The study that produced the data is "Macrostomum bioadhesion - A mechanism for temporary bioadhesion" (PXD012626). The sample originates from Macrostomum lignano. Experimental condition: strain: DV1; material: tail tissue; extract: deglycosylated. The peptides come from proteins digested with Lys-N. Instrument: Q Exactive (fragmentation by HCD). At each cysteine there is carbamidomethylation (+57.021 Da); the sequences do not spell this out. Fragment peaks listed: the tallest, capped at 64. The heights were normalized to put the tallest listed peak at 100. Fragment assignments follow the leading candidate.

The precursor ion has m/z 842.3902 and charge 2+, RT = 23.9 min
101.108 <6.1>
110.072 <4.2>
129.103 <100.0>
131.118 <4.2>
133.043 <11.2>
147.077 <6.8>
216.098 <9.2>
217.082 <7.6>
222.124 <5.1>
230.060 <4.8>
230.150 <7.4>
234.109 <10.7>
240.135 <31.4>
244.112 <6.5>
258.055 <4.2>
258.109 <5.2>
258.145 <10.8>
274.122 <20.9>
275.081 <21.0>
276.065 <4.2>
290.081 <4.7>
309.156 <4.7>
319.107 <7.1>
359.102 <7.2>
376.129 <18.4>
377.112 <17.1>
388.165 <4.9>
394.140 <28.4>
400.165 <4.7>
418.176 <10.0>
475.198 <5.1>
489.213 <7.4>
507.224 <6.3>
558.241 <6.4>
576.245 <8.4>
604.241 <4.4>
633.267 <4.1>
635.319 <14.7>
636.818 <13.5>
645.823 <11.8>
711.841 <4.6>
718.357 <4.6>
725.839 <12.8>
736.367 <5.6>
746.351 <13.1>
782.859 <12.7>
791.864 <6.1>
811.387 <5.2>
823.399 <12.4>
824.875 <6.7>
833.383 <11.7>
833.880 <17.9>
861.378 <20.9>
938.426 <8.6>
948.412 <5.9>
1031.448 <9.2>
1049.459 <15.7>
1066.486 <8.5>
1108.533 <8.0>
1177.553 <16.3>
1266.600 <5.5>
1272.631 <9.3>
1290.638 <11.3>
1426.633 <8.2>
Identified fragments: 101.108 = a1, 133.043 = C(cam) immonium, 216.098 = y2-H2O, 217.082 = y2-NH3, 230.150 = a2, 234.109 = y2, 240.135 = b2-H2O, 258.145 = b2, 274.122 = int. LC, 275.081 = int. CN, 290.081 = int. EC, 319.107 = int. CGT, 376.129 = y3-H2O, 377.112 = y3-NH3, 388.165 = int. LCN, 394.140 = y3, 400.165 = b3-H2O, 418.176 = b3, 475.198 = b4, 489.213 = y4-H2O, 507.224 = y4, 576.245 = b5, 633.267 = b6, 635.319 = y5, 636.818 = b12-H2O 2+, 645.823 = b12 2+, 718.357 = y6-H2O, 725.839 = b13 2+, 736.367 = y6, 746.351 = b7, 782.859 = b14 2+, 823.399 = y7, 833.383 = parent-H2O 2+, 833.880 = parent-NH3 2+, 861.378 = b8, 938.426 = y8, 948.412 = b9, 1031.448 = b10-H2O, 1049.459 = b10, 1108.533 = y10, 1177.553 = b11, 1266.600 = y12, 1272.631 = b12-H2O, 1290.638 = b12, 1426.633 = y13
Sequence: KECGTGLDSTKLCNT (confidence 0.99)
PTMs: only the fixed ones
Chemical formula: C66H114N20O27S2
Mass error: +3.3 ppm
Intensity explained: 72%
Cleavages seen: 13 of 14
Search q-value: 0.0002
Measured neutral mass: 1682.766 Da